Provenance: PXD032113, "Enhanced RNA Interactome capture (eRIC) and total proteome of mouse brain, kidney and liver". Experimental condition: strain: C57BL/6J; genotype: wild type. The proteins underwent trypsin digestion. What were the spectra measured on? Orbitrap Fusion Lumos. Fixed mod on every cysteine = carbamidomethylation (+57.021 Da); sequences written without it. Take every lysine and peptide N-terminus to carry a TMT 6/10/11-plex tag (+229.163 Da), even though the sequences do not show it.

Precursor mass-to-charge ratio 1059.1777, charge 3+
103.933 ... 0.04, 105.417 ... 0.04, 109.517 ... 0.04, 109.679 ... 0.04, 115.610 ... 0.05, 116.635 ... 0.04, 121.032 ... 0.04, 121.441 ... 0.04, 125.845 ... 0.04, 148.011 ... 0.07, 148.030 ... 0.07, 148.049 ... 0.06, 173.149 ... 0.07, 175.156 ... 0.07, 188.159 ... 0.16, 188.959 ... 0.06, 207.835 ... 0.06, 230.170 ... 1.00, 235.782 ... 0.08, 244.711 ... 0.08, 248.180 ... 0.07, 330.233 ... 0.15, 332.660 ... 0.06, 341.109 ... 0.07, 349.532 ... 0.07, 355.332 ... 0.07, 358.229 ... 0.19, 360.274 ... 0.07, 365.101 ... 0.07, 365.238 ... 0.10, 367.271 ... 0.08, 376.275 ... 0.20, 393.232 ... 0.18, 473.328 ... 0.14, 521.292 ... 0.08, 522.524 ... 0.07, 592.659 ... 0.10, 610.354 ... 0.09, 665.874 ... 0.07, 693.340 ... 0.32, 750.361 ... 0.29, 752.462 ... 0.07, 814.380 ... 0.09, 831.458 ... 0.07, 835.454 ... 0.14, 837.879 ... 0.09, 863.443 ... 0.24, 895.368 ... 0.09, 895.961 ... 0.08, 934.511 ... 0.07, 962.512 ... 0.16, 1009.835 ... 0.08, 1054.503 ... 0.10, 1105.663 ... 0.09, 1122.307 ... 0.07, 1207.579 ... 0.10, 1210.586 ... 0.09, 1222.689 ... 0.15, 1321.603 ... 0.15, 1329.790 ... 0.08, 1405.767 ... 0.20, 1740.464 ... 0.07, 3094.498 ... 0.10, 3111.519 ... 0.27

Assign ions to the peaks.
  376.275 y1 +K
  367.271 y2(2+) +K
  1105.663 y5 +NEE
  610.354 y6(2+) +N
  393.232 b1 +Y
  521.292 b2 +Q
  693.340 b4 +GD
  750.361 b5 +G
  863.443 b6 +I
  962.512 b7 +V
  1321.603 b10 +EDD
  665.874 y7-H2O(2+)
  365.238 a1
  835.454 a6
  230.170 whole tag

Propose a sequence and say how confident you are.
  YQGDGIVEDDEETM[Oxidation]ENNEEKK - confident

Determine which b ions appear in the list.
b1, b2, b4, b5, b6, b7 and b10.